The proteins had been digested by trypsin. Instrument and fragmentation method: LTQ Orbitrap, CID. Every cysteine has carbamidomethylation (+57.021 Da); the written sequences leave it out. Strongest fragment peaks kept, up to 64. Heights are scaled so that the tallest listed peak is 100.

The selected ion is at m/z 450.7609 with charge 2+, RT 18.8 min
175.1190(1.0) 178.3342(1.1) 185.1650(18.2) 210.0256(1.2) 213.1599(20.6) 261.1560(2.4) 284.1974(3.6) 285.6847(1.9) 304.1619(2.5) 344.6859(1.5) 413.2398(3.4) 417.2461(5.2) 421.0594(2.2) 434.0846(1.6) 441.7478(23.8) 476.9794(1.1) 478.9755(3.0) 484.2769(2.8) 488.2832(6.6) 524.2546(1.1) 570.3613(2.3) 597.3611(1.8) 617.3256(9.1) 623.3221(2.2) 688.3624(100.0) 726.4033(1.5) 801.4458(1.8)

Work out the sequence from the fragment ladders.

The precursor, m/z 450.7609 with charge state 2+, has neutral mass 899.507 Da.

Series: y; read from: C-terminus; start: water plus a proton (19.018):
y1 175.1190: +156.1012 = R
y2 304.1619: +129.0429 = E
y3 417.2461: +113.0842 = L/I
y4 488.2832: +71.0371 = A
y5 617.3256: +129.0424 = E
y6 688.3624: +71.0368 = A
y7 801.4458: +113.0834 = L/I
Remaining mass between the last y ion and MH+: 99.07 = V

b ions, from the N-terminus, starting at a proton (1.007):
b2 213.1599: +212.1526 = a gap consistent with L/I + V
b3 284.1974: +71.0375 = A
b4 413.2398: +129.0424 = E
b5 484.2769: +71.0371 = A
b6 597.3611: +113.0842 = L/I
b7 726.4033: +129.0422 = E
Step from the final b ion to the whole peptide (MH+ - H2O): 156.10 = R

Result: VIAEAIER, 899.508 Da (calculated). The mass differences alone cannot distinguish L from I.

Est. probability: 0.99
Identified fragments: 175.1190 [y1] | 185.1650 [a2] | 213.1599 [b2] | 284.1974 [b3] | 304.1619 [y2] | 344.6859 [y6²⁺] | 413.2398 [b4] | 417.2461 [y3] | 484.2769 [b5] | 488.2832 [y4] | 597.3611 [b6] | 617.3256 [y5] | 688.3624 [y6] | 726.4033 [b7] | 801.4458 [y7]